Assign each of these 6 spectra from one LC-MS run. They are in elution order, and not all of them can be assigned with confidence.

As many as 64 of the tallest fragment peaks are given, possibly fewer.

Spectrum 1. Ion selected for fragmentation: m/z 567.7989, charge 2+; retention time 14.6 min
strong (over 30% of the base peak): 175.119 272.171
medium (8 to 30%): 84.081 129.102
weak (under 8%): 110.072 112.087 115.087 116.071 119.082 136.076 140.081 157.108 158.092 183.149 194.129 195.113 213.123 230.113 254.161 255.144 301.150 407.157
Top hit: KVTQAGYDPR
P(correct): 60%
Other candidates: -
Identified fragments: 175.119 y1+ | 272.171 y2+ | 157.108 y1-H2O+ | 158.092 y1-NH3+ | 254.161 y2-H2O+ | 255.144 y2-NH3+ | 230.113 internal-TQ | 301.150 internal-TQA | 407.157 internal-AGYD | 84.081 K-NH3 immonium | 112.087 R-NH3 immonium | 136.076 Y immonium

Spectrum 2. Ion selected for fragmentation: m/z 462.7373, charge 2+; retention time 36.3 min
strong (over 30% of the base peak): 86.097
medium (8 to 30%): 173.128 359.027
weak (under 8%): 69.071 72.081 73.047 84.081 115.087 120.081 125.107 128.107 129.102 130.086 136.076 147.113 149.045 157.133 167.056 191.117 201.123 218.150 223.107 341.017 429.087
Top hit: ISYDDALK
P(correct): 90%
Other candidates: -
Molecular formula: C41H65N9O15
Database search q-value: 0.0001
Taxon: Priestia megaterium
Identified fragments: 147.113 y1+ | 201.123 b2+ | 129.102 y1-H2O+ | 130.086 y1-NH3+ | 173.128 a2+ | 84.081 K-NH3 immonium | 86.097 L/I immonium | 136.076 Y immonium

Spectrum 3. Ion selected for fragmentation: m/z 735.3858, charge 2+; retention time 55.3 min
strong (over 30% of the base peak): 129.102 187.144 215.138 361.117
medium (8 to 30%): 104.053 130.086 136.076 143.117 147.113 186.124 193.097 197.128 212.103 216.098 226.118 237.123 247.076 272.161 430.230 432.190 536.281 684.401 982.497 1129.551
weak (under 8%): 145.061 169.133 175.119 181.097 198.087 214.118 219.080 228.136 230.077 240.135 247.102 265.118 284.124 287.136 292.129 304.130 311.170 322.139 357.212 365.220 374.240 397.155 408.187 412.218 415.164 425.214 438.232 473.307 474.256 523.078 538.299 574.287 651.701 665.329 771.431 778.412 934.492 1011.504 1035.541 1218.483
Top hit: TLGYTYSPNVNIK
P(correct): 99%
Other candidates: -
Molecular formula: C67H104N16O21
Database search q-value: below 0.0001
Taxon: Priestia megaterium
Identified fragments: 147.113 y1+ | 374.240 y3+ | 473.307 y4+ | 684.401 y6+ | 771.431 y7+ | 934.492 y8+ | 1035.541 y9+ | 215.138 b2+ | 272.161 b3+ | 129.102 y1-H2O+ | 130.086 y1-NH3+ | 357.212 y3-NH3+ | 197.128 b2-H2O+ | 187.144 a2+ | 186.124 internal-NV-CO | 212.103 internal-PN | 214.118 internal-NV | 228.136 internal-NI | 237.123 internal-YT-CO | 265.118 internal-YT | 304.130 internal-GYT-H2O | 311.170 internal-PNV | 322.139 internal-GYT | 425.214 internal-PNVN | 538.299 internal-PNVNI | 136.076 Y immonium

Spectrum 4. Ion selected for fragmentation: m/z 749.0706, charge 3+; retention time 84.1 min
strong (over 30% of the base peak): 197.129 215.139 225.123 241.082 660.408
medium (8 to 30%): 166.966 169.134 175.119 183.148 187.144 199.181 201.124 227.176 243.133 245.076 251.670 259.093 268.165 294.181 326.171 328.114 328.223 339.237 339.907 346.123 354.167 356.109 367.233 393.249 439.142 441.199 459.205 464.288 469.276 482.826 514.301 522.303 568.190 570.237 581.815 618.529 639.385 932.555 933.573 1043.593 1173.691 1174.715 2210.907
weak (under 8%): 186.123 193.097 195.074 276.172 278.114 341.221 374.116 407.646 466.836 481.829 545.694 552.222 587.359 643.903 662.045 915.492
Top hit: ELEEDETLLIQSGKPVAVFK
P(correct): 90%
Other candidates: -
Molecular formula: C101H165N23O34
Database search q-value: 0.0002
Taxon: Priestia megaterium
Identified fragments: 294.181 y2+ | 393.249 y3+ | 197.129 y3++ | 464.288 y4+ | 660.408 y6+ | 932.555 y9+ | 1173.691 y11+ | 587.359 y11++ | 643.903 y12++ | 243.133 b2+ | 276.172 y2-H2O+ | 1043.593 y10-NH3+ | 522.303 y10-NH3++ | 225.123 b2-H2O+ | 354.167 b3-H2O+ | 215.139 a2+ | 186.123 internal-GK | 199.181 internal-LL-CO | 227.176 internal-LL | 241.082 internal-EE-H2O | 245.076 internal-ED | 259.093 internal-EE | 268.165 internal-PVA | 328.114 internal-DET-H2O | 328.223 internal-TLL | 346.123 internal-DET | 367.233 internal-PVAV | 459.205 internal-DETL | 514.301 internal-PVAVF

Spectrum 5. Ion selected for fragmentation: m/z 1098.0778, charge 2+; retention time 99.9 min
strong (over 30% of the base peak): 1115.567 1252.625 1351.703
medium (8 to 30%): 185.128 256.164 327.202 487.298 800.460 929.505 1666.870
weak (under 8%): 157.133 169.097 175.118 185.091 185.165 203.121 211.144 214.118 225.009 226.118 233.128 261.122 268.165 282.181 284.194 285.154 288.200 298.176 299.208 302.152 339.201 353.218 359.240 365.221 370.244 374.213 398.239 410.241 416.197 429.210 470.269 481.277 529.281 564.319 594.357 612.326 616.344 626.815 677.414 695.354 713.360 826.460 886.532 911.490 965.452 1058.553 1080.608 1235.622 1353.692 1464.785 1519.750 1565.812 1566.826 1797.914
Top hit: ALAAAMTTLVHGEEALEQAIR
P(correct): 99%
Other candidates: -
Molecular formula: C94H159N27O31S
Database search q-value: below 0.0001
Taxon: Priestia megaterium
Identified fragments: 175.118 y1+ | 288.200 y2+ | 359.240 y3+ | 487.298 y4+ | 616.344 y5+ | 800.460 y7+ | 929.505 y8+ | 1058.553 y9+ | 1115.567 y10+ | 1252.625 y11+ | 626.815 y11++ | 1351.703 y12+ | 1464.785 y13+ | 1565.812 y14+ | 1666.870 y15+ | 1797.914 y16+ | 185.128 b2+ | 256.164 b3+ | 327.202 b4+ | 398.239 b5+ | 529.281 b6+ | 470.269 y4-NH3+ | 911.490 y8-H2O+ | 713.360 b8-H2O+ | 826.460 b9-H2O+ | 157.133 a2+ | 299.208 a4+ | 370.244 a5+ | 214.118 internal-AAA | 1566.826 y14+ 13C

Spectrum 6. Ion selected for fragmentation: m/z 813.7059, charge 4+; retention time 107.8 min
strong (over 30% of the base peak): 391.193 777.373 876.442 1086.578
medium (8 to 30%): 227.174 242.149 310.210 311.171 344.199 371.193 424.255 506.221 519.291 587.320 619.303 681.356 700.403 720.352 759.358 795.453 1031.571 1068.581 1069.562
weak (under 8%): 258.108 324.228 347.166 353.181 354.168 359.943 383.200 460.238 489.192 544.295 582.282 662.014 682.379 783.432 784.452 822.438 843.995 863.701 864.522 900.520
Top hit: VALQELSAPLIPVFDKITVMPLVGTIDTDR
P(correct): 60%
Other candidates: -
Identified fragments: 391.193 y3+ | 506.221 y4+ | 619.303 y5+ | 720.352 y6+ | 777.373 y7+ | 876.442 y8+ | 1086.578 y10+ | 489.192 y4-NH3+ | 759.358 y7-H2O+ | 1069.562 y10-NH3+ | 227.174 internal-LI | 242.149 internal-LQ | 258.108 internal-QE | 310.210 internal-IPV | 324.228 internal-PLI | 344.199 internal-PVF | 353.181 internal-LQE-H2O | 371.193 internal-LQE | 587.320 internal-PVFDK | 700.403 internal-PVFDKI

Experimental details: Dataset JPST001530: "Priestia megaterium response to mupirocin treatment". Organism(s): Priestia megaterium NBRC 15308 = ATCC 14581. Proteomic analysis of Priestia megaterium cells on a Q Exactive mass spectrometer. Sample details: strain: NBRC 15308 (ATCC 14581). Digestion enzyme: trypsin. The data come from Q Exactive.